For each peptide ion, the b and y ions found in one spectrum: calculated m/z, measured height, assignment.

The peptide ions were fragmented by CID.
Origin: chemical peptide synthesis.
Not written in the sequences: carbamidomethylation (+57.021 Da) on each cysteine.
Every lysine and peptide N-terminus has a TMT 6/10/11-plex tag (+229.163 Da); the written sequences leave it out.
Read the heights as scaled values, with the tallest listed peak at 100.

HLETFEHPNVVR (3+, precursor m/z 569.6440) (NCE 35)
175.119 4 y1
274.187 1 y2
292.679 4 y5++
305.182 2 b3++
355.705 4 b4++
361.209 16 y6++
367.229 6 b1
373.256 5 y3
425.730 1 y7++
429.240 2 b5++
480.313 7 b2
487.299 7 y4
493.761 17 b6++
499.264 6 y8++
549.788 27 y9++
562.290 37 b7++
584.352 100 y5
609.356 15 b3
610.817 8 b8++
614.309 1 y10++
667.838 3 b9++
670.852 5 y11++
710.403 8 b4
717.372 8 b10++
721.410 25 y6
766.907 10 b11++
850.453 7 y7
857.472 7 b5
986.514 33 b6
997.521 3 y8
1123.573 2 b7
1227.612 1 y10

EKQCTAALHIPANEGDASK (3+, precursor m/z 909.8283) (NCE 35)
376.276 2 y1
463.308 3 y2
534.345 10 y3
559.288 4 y9++
588.826 1 b6++
615.830 3 y10++
624.345 13 b7++
649.372 2 y4
680.887 23 b8++
684.359 2 y11++
706.393 6 y5
740.901 2 y12++
749.416 72 b9++
776.420 1 y13++
805.958 70 b10++
835.436 3 y6
844.529 2 b3
854.484 2 b11++
862.462 1 y15++
890.003 5 b12++
947.024 2 b13++
949.479 2 y7
1011.546 5 b14++
1020.516 2 y8
1040.057 1 b15++
1097.570 11 b16++
1117.569 100 y9
1133.089 2 b17++
1176.645 2 b6
1230.653 9 y10
1247.682 3 b7
1360.766 8 b8
1367.712 4 y11
1497.825 2 b9
1610.909 3 b10

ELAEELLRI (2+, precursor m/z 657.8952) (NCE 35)
359.213 33 b1
401.287 19 y3
472.297 19 b2
514.371 52 y4
543.334 24 b3
592.348 81 b8++
643.414 43 y5
672.377 57 b4
772.456 14 y6
801.419 100 b5
843.493 38 y7
914.503 67 b6
956.578 48 y8
1027.587 29 b7

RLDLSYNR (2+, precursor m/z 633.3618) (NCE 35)
386.271 11 b1
452.225 3 y3
489.285 1 b6++
499.355 3 b2
539.257 5 y4
546.306 12 b7++
614.382 97 b3
652.341 100 y5
727.466 3 b4
767.368 7 y6
814.498 2 b5
880.452 14 y7
977.562 3 b6
1091.605 17 b7

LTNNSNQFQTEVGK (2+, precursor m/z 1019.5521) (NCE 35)
343.254 18 b1
376.276 19 y1
433.297 78 y2
444.302 15 b2
532.366 66 y3
558.345 18 b3
661.408 33 y4
672.388 33 b4
740.883 2 y11++
759.420 26 b5
762.456 66 y5
848.429 3 y13++
873.463 66 b6
890.514 43 y6
1001.521 100 b7
1037.583 58 y7
1148.590 61 b8
1165.641 35 y8
1276.648 53 b9
1279.684 29 y9
1366.716 35 y10
1377.696 21 b10
1480.759 25 y11
1506.739 64 b11
1594.802 24 y12
1605.807 60 b12
1662.828 21 b13
1695.850 42 y13

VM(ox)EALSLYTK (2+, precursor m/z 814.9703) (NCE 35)
329.239 45 b1
376.276 57 y1
476.274 17 b2
477.323 74 y2
577.337 10 y8++
605.317 49 b3
640.387 100 y3
650.855 4 y9++
676.354 36 b4
753.471 58 y4
789.438 54 b5
840.503 100 y5
876.470 28 b6
953.587 52 y6
989.554 23 b7
1024.624 75 y7
1152.617 39 b8
1153.667 41 y8
1253.665 21 b9
1300.702 45 y9

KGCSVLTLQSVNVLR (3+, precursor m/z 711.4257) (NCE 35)
288.203 3 y2
294.218 3 b1++
322.728 2 b2++
344.211 2 y6++
387.271 4 y3
402.744 12 b3++
408.240 2 y7++
446.260 42 b4++
495.794 88 b5++
501.314 12 y4
515.306 3 y9++
552.336 64 b6++
571.848 2 y10++
587.428 6 b1
600.383 16 y5
602.860 100 b7++
621.382 4 y11++
644.450 6 b2
659.402 34 b8++
664.898 2 y12++
687.415 53 y6
723.431 27 b9++
744.914 2 y13++
766.947 25 b10++
773.424 2 y14++
804.480 2 b3
815.473 59 y7
816.481 29 b11++
873.503 33 b12++
891.512 3 b4
923.037 25 b13++
928.557 38 y8
979.579 23 b14++
990.581 19 b5
1029.605 56 y9
1103.665 8 b6
1142.689 27 y10
1204.712 4 b7
1241.758 4 y11
1317.797 2 b8
1328.790 3 y12
1545.842 2 y14